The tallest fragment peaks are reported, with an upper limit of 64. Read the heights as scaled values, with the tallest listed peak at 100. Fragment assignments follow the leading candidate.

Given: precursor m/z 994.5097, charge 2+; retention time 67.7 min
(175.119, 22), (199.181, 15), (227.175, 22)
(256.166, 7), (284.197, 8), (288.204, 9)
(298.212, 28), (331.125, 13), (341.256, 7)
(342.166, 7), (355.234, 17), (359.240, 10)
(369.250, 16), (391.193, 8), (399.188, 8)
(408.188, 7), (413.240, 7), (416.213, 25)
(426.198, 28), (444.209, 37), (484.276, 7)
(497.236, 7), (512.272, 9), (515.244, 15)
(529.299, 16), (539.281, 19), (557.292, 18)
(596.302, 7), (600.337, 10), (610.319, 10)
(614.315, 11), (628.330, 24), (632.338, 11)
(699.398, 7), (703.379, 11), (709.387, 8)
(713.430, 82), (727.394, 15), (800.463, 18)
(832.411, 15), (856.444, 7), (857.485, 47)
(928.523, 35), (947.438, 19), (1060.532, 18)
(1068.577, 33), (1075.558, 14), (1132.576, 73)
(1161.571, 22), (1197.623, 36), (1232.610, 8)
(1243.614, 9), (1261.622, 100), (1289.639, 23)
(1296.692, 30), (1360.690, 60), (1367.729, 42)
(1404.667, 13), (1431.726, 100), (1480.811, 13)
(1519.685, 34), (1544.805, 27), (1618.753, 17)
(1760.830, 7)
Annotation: y(15) at 1431.726, y(13) at 1261.622, y(7) at 713.430, y(12) at 1132.576, y(14) at 1360.690, y(9) at 857.485, y(15)-CH4SO at 1367.729, b(5) at 444.209, y(13)-CH4SO at 1197.623, y(10) at 928.523, y(12)-CH4SO at 1068.577, y(14)-CH4SO at 1296.692, b(5)-H2O at 426.198, y(16) at 1544.805, a(5) at 416.213, b(7) at 628.330, y(1) at 175.119, b(6)-H2O at 539.281, b(6) at 557.292, y(8) at 800.463, int GLIA at 355.234, a(6) at 529.299, b(8) at 727.394, y(11) at 1075.558, b(4) at 331.125, y(16)-CH4SO at 1480.811, b(7)-H2O at 610.319, a(7) at 600.337, y(3) at 359.240, y(13)-H2O at 1243.614, y(2) at 288.204, b(8)-H2O at 709.387, int GLI at 284.197, b(9) at 856.444, int EGLI at 413.240
Candidates, best first:
* GSEGLIAVEGM[Oxidation]AGSPGSLALR, almost certain, 99%
Modified residues: oxidation on M11 | Calculated monoisotopic mass: 1987.0044 Da | Precursor mass error: +0.2 ppm | Organism: Paracoccus denitrificans | Observed mass: 1987.005 Da | Stretches of unproven order: G1-G4, P15-L18
Another precursor seems to contribute: LLAAVDDGATLDEAGALTDR/2 at m/z 994.00, with b(2) at 227.175, b(3) at 298.212, b(4) at 369.250, y(3) at 391.193, y(6) at 632.338, y(7) at 703.379, y(8) at 832.411, y(9) at 947.438, y(10) at 1060.532, y(11) at 1161.571, y(12) at 1232.610, y(13) at 1289.639, y(14) at 1404.667, y(15) at 1519.685, y(16) at 1618.753, y(18) at 1760.830

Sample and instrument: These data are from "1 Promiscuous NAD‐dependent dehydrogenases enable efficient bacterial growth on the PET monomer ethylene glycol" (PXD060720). Sample from Paracoccus denitrificans SD1. Protein cleavage by trypsin. Acquired on Orbitrap Exploris 480 with HCD.